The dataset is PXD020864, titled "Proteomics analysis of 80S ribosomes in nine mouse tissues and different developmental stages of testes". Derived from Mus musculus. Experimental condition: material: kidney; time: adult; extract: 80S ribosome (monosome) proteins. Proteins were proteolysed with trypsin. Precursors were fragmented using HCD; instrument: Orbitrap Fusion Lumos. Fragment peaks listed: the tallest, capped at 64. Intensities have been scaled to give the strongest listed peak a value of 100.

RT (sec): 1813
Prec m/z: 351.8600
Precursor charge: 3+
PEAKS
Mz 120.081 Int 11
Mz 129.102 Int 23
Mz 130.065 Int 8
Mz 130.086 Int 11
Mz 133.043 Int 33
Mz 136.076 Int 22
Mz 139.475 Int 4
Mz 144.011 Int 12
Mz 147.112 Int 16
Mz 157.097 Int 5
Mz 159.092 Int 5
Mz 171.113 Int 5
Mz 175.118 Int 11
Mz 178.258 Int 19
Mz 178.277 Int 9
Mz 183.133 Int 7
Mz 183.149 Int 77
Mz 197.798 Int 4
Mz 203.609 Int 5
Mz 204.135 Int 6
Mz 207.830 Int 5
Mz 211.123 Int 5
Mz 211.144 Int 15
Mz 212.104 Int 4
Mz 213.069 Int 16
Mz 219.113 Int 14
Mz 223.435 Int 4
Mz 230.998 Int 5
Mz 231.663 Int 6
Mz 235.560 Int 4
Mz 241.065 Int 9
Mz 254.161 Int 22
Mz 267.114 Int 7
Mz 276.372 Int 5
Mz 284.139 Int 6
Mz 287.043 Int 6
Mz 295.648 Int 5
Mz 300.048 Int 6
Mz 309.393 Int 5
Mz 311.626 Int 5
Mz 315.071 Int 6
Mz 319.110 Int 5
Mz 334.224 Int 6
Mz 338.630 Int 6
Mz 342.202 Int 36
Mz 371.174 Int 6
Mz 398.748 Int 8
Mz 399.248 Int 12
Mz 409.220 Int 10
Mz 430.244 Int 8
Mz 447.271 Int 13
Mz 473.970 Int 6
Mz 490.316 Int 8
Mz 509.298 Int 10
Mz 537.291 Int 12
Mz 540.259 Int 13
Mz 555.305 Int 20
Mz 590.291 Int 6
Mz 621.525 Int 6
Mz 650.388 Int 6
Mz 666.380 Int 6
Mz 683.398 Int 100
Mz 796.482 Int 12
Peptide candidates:
#1 C(cam)PLPRPWK (prob. 99%)
Modifications: carbamidomethylation on C1
Chemical formula: C49H76N14O10S
Calculated monoisotopic mass: 1052.5590 Da
Error: -0.7 ppm
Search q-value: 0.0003
Protein match: Fructose-bisphosphate aldolase B (Aldob, Q91Y97)
Residues: 290-297
Taxon: Mus musculus
Measured neutral mass: 1052.558 Da
Order not fixed by the main ion series: P4-R5, P6-W7
Matched peaks:
m/z 683.40: y5
m/z 342.20: y5(2+)
m/z 133.04: a1
m/z 129.10: y1-H2O
m/z 147.11: y1
m/z 447.27: y7(2+)
m/z 796.48: y6
m/z 537.29: internal PRPW
m/z 130.09: y1-NH3
m/z 430.24: y3
m/z 398.75: y6(2+)
m/z 371.17: b3
m/z 159.09: W immonium